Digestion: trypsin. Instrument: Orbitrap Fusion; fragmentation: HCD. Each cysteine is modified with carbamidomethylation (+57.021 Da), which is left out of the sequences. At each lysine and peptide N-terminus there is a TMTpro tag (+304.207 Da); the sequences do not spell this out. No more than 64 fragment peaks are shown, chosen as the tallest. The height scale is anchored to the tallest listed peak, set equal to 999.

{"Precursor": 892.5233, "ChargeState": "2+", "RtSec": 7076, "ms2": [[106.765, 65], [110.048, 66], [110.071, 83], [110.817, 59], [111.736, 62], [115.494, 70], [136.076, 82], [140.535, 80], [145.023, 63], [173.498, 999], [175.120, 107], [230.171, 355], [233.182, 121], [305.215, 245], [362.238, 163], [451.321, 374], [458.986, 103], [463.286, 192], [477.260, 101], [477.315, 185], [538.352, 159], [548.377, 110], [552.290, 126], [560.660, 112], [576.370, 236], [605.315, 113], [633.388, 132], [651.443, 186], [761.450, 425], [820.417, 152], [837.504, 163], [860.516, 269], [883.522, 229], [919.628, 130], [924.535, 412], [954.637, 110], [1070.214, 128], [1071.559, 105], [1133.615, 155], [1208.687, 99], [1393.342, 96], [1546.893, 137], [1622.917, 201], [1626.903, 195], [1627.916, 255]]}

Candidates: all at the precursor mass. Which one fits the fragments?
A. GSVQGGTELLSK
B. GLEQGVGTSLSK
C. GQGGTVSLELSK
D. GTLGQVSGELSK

Best fit: D
Compare the matched b and y ions: 5 for A, 5 for B, 5 for C and 13 for D.

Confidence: 0.99
Marked peaks:
| m/z | ion |
|---|---|
| 305.215 | intact tag |
| 362.238 | b1 |
| 451.321 | y1 |
| 463.286 | b2 |
| 538.352 | y2 |
| 548.377 | a3 |
| 576.370 | b3 |
| 633.388 | b4 |
| 651.443 | y3 |
| 761.450 | b5 |
| 837.504 | y5 |
| 860.516 | b6 |
| 883.522 | precursor-H2O²⁺ |
| 924.535 | y6 |
| 1133.615 | b9 |
| 1208.687 | y9 |